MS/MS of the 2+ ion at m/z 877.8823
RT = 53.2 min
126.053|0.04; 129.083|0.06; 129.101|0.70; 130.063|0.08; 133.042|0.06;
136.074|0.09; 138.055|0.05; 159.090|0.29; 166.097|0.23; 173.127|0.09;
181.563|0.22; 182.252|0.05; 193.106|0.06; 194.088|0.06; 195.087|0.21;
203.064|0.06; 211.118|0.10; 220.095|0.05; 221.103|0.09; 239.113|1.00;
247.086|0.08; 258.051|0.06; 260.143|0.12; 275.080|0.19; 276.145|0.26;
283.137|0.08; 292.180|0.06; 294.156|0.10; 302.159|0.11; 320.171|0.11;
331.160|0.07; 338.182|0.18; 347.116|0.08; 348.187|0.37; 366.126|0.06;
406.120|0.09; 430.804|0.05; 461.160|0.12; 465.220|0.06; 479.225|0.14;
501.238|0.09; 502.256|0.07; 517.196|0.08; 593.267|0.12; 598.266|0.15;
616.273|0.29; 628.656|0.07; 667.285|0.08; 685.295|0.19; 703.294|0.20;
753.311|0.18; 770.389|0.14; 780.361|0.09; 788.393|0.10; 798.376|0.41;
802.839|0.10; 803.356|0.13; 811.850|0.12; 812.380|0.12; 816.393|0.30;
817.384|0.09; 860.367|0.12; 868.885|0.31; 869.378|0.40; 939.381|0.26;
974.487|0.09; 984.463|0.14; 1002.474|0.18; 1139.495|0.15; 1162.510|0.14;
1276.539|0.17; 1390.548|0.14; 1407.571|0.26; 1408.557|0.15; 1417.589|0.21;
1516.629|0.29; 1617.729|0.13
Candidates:
1. HTVYDSIWC[Carbamidomethyl]NMKSN - 0.99
Mods: carbamidomethylation on C9 | Chemical formula: C75H111N21O24S2 | Calculated monoisotopic mass: 1753.7552 Da | Mass error: -2.9 ppm | Explained intensity: 69% | Cleavages seen: 13 of 13 | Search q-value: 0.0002 | Protein: Mammaglobin-B (SCGB2A1, O75556) | Position in protein: 82-95 | Taxon: Homo sapiens
Ion assignments:
220.095: y2
348.187: y3
479.225: y4
593.267: y5
753.311: y6
939.381: y7
1139.495: y9
1417.589: y11
1516.629: y12
1617.729: y13
239.113: b2
338.182: b3
501.238: b4
616.273: b5
703.294: b6
816.393: b7
1002.474: b8
1162.510: b9
1276.539: b10
1407.571: b11
811.850: b13^2
203.064: y2-17
331.160: y3-17
221.103: b2-18
320.171: b3-18
598.266: b5-18
685.295: b6-18
798.376: b7-18
984.463: b8-18
1390.548: b11-17
802.839: b13-18^2
803.356: b13-17^2
211.118: a2
788.393: a7
868.885: p-18^2
869.378: p-17^2
247.086: int. C[Carbamidomethyl]N-28
260.143: int. MK
275.080: int. C[Carbamidomethyl]N
347.116: int. WC[Carbamidomethyl]
406.120: int. C[Carbamidomethyl]NM
461.160: int. WC[Carbamidomethyl]N
133.042: imm C(cam)
136.074: imm Y
159.090: imm W

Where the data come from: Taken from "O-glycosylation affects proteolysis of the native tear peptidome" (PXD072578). In terms of species, the sample is from Homo sapiens. Recorded for this sample: material: tear fluid; extract: endogenous peptides (10 kDa filtrate). The experiment did not involve protease digestion of the sample. Instrument: Orbitrap Eclipse (fragmentation by HCD).